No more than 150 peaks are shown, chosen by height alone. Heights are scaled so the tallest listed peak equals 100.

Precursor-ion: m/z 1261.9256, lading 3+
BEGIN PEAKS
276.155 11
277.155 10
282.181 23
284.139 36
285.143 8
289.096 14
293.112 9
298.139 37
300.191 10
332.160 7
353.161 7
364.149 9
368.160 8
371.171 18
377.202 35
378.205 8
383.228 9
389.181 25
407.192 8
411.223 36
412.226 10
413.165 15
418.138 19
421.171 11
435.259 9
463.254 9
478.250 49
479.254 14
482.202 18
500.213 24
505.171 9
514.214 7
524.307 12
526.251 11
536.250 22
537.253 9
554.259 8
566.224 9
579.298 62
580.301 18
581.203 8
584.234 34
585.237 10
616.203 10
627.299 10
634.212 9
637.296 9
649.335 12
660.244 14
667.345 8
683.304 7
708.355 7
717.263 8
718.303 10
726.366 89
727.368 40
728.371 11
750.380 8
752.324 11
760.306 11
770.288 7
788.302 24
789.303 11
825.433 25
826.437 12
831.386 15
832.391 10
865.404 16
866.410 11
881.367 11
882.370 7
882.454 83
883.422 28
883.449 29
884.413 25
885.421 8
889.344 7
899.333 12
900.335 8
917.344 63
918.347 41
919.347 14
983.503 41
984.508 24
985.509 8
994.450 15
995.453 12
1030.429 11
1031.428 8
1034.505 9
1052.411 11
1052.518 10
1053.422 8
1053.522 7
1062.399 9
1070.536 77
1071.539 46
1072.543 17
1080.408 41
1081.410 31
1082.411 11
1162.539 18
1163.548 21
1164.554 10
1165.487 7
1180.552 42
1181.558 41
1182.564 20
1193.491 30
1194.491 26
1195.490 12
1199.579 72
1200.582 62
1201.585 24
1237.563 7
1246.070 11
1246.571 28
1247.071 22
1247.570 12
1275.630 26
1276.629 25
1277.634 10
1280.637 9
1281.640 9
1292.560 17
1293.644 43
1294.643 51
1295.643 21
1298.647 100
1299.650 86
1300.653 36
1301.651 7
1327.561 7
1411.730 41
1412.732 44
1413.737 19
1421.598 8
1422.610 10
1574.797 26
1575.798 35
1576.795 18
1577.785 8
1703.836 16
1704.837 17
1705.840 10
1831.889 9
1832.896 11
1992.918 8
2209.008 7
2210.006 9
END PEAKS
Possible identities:
- ISVYGFTDPAEIPWSEC(cam)GAEYIVESTGVFTTTEK, 99%
PTMs: carbamidomethylation on C17; Chemical formula: C171H251N37O58S; Precursor error: +0.0 ppm; Explained intensity: 71%; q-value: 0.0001; From protein: Glyceraldehyde-3-phosphate dehydrogenase (Cthe_0137, A3DBP9); Position in protein: 73-106; Observed mass: 3782.755 Da; Order not fixed by the main ion series: I1-V3, G5-F6, T7-D8, P9-E11, P13-C17, G18-A19, E33-K34
Annotated peaks:
276.16	y2+
277.16	internal YI
282.18	b3-H2O+
284.14	internal PW
285.14	internal PW isotope
289.10	internal C(cam)GA
293.11	internal EY
298.14	internal PAE
300.19	b3+
353.16	internal PWS-H2O
364.15	internal FTD
368.16	internal YGF
371.17	internal PWS
377.20	y3+
378.21	y3+ isotope
407.19	internal SVYG
411.22	internal PAEI
412.23	internal PAEI isotope
413.17	internal DPAE
418.14	internal EC(cam)GA
421.17	internal GFTD
435.26	a4+
463.25	b4+
478.25	y4+
479.25	y4+ isotope
500.21	internal PWSE
579.30	y5+
580.30	y5+ isotope
649.34	b6-H2O+
660.24	internal PWSEC(cam)
667.35	b6+
708.36	y6-H2O+
717.26	internal PWSEC(cam)G
726.37	y6+
727.37	y6+ isotope
728.37	y6+ 2nd isotope
750.38	b7-H2O+
825.43	y7+
826.44	y7+ isotope
865.40	b8-H2O+
866.41	b8-H2O+ isotope
882.45	y8+
883.42	b8+
983.50	y9+
984.51	y9+ isotope
985.51	y9+ 2nd isotope
1052.52	y10-H2O+
1053.52	y10-H2O+ isotope
1070.54	y10+
1071.54	y10+ isotope
1072.54	y10+ 2nd isotope
1162.54	b11-H2O+
1163.55	b11-H2O+ isotope
1164.55	b11-H2O+ 2nd isotope
1180.55	b11+
1181.56	b11+ isotope
1182.56	b11+ 2nd isotope
1199.58	y11+
1200.58	y11+ isotope
1201.59	y11+ 2nd isotope
1237.56	y22-NH3++
1246.07	y22++
1246.57	y22++ isotope
1247.07	y22++ 2nd isotope
1247.57	y22++ 3rd isotope
1275.63	b12-H2O+
1276.63	b12-H2O+ isotope
1277.63	b12-H2O+ 2nd isotope
1280.64	y12-H2O+
1281.64	y12-H2O+ isotope
1293.64	b12+
1294.64	b12+ isotope
1295.64	b12+ 2nd isotope
1298.65	y12+
1299.65	y12+ isotope
1300.65	y12+ 2nd isotope
1301.65	y12+ 3rd isotope
1411.73	y13+
1412.73	y13+ isotope
1413.74	y13+ 2nd isotope
1574.80	y14+
1575.80	y14+ isotope
1576.80	y14+ 2nd isotope
1577.79	y14+ 3rd isotope
1703.84	y15+
1704.84	y15+ isotope
1705.84	y15+ 2nd isotope
1831.89	y17+
1832.90	y17+ isotope

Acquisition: Experimental condition: organism: SEM1b microbial consortium (Ruminiclostridium thermocellum, Coprothermobacter proteolyticus, Methanothermobacter thermautotrophicus and others); material: cells from culture; medium: spruce cellulose medium; time: 13 h. Proteins were subjected to digestion with trypsin. Tandem mass spectra were obtained on Q Exactive by means of HCD fragmentation.